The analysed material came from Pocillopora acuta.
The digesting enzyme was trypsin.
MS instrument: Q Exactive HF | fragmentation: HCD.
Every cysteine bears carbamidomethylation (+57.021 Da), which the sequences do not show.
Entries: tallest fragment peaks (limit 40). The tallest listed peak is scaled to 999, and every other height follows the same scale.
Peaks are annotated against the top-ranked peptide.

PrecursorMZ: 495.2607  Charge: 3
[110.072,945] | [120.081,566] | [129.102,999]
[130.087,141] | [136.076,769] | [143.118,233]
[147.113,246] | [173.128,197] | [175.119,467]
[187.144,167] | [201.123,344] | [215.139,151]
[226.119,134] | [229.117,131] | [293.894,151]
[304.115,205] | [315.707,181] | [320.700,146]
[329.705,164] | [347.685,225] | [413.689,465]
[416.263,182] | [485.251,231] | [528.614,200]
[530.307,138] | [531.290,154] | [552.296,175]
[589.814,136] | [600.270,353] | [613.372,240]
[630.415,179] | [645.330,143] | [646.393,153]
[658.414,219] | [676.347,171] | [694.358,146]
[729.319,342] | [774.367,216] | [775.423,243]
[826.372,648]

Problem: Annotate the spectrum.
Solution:
imm. F	120.081
imm. Y	136.076
y1+	175.119
b5-H2O++	320.700
b5++	329.705
y6++	413.689
y3+	485.251
y5+	729.319
y6+	826.372

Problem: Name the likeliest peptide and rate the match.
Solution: RPLKYPEDYFR
Certainty: confident

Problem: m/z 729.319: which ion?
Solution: The ion y5+ accounts for m/z 729.319: the last 5 residues (EDYFR), charge 1+.

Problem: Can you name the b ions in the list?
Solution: b5.